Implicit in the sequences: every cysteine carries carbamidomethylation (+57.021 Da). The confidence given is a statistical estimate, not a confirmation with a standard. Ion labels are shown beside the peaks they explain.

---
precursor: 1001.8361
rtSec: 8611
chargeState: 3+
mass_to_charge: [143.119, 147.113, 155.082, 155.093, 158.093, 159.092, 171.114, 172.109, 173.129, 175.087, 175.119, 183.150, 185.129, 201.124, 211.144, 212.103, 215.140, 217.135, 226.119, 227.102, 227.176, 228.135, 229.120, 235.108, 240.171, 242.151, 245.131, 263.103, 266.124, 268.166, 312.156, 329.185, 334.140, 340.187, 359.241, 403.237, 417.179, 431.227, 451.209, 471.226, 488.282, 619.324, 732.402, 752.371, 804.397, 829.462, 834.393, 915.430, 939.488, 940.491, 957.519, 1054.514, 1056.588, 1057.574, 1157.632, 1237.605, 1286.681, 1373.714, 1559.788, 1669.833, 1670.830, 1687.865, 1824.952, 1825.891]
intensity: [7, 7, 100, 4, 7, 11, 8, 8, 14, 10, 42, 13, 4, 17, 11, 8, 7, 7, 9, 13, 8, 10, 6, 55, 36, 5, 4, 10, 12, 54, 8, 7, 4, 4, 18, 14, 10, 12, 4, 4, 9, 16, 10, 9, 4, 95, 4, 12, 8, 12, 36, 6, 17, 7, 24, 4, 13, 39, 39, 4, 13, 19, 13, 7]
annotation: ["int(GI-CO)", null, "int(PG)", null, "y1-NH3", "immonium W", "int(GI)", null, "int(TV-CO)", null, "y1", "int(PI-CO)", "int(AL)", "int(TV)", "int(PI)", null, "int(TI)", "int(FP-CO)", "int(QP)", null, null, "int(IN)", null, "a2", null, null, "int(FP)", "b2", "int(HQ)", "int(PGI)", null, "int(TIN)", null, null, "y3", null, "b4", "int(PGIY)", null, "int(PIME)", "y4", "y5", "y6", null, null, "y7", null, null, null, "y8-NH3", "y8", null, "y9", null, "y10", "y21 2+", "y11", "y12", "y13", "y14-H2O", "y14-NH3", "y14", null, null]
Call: DFPGIYSTINAHQWSETVQPIMEALR
Est. probability: 0.99
PTMs: none; Molecular formula: C135H203N35O41S; Calculated mass: 3002.4596 Da; Matched intensity: 79%; Precursor neutral mass: 3002.486 Da; Order not shown by the fragments: D1-F2, P3-G4, Y6-H12, A24-L25

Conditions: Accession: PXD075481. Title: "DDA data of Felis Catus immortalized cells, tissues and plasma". Organism(s): Felis catus. Recorded for this sample: material: brain tissue; health: healthy. The peptides result from digestion with trypsin. Fragmentation was carried out by HCD, with Q Exactive HF as the instrument.